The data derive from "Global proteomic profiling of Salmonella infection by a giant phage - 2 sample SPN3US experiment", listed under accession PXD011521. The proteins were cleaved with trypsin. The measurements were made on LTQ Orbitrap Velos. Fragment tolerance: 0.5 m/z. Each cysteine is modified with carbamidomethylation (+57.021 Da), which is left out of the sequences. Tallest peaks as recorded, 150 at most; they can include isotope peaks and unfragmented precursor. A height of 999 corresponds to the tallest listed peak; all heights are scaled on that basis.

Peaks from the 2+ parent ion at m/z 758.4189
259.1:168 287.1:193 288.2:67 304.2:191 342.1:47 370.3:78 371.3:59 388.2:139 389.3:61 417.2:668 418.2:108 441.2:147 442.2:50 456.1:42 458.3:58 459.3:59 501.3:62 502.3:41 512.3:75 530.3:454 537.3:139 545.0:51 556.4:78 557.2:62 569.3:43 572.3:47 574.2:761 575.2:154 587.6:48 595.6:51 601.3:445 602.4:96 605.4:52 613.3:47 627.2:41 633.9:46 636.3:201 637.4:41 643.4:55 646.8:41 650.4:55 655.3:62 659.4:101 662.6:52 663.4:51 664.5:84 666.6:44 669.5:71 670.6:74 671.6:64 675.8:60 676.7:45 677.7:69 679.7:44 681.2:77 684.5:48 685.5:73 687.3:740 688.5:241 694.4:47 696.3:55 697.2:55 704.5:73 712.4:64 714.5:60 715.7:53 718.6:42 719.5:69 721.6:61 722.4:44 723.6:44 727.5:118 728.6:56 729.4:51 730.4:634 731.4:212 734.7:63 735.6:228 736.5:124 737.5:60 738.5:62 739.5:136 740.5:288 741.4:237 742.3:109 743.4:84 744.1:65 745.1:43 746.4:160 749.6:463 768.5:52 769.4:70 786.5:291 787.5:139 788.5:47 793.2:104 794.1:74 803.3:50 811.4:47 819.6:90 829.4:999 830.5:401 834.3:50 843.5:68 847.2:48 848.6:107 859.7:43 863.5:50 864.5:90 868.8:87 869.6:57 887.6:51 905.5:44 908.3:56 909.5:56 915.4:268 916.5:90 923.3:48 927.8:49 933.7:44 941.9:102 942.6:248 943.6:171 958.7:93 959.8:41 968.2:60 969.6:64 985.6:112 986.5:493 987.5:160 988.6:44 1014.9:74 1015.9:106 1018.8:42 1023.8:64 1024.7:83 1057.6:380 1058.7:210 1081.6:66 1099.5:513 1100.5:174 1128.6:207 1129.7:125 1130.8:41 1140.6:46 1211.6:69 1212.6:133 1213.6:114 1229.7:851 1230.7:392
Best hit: [+26.0157]-FLTADIVEAILER
Match probability: 65%
Not ruled out: none found
Ions assigned:
ion	m/z
a2	259.1
b2 or y2-17	287.1
y2	304.2
b3	388.2
y3	417.2
y3 iso1	418.2
b4-18	441.2
b4-18 iso1	442.2
y4-18	512.3
y4	530.3
b5	574.2
b5 iso1	575.2
y5	601.3
y5 iso1	602.4
a6	659.4
b6	687.3
b6 iso1	688.5
y6	730.4
y6 iso1	731.4
precursor-18^2+	749.6
b7-18	768.5
b7	786.5
b7 iso1	787.5
y7-18	811.4
y7	829.4
y7 iso1	830.5
b8	915.4
b8 iso1	916.5
y8	942.6
y8 iso1	943.6
b9	986.5
b9 iso1	987.5
y9	1057.6
y9 iso1	1058.7
b10-18	1081.6
b10	1099.5
b10 iso1	1100.5
y10	1128.6
y10 iso1	1129.7
b11	1212.6
b11 iso1	1213.6
y11	1229.7
y11 iso1	1230.7